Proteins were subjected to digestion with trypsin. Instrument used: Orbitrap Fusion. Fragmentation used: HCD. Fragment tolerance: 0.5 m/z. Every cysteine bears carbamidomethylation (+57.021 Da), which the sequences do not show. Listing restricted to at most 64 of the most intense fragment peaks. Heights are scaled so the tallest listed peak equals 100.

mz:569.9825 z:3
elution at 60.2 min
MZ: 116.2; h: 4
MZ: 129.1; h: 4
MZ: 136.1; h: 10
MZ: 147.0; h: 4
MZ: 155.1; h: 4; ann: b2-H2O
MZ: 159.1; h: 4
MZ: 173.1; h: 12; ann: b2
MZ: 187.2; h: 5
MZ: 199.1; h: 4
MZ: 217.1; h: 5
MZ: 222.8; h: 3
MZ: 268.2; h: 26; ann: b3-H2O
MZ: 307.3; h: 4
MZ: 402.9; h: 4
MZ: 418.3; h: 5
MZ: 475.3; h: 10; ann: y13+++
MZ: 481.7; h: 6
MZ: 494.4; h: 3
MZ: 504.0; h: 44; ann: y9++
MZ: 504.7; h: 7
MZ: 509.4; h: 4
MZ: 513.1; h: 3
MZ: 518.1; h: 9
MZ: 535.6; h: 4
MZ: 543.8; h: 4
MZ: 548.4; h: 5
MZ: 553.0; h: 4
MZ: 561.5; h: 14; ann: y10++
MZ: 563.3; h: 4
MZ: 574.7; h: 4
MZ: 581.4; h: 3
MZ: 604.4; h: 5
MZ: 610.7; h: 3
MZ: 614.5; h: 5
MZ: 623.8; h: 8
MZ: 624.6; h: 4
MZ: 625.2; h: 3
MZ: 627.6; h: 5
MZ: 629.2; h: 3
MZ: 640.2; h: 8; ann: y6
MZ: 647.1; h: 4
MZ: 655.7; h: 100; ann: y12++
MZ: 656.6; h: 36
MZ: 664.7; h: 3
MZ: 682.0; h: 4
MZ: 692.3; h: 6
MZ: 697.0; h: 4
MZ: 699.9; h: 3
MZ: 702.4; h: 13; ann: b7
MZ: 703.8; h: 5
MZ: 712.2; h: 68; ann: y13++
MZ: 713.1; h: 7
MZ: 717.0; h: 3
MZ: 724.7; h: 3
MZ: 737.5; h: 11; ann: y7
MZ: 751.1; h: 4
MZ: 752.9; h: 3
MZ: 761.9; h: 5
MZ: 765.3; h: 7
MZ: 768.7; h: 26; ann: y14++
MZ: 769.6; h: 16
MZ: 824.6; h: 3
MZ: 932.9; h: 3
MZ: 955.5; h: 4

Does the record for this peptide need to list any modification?
Modifications to report: none.

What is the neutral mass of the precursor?
Using (m/z − 1.00728) × 3, the mass is 1706.926 Da.

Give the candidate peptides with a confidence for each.
ATLLGMDLRPHLGTGR
Estimated confidence: 99%
Next best: none close

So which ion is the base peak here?
You are looking at y12++ at m/z 655.7, which corresponds to the last 12 residues (GMDLRPHLGTGR), charge 2+.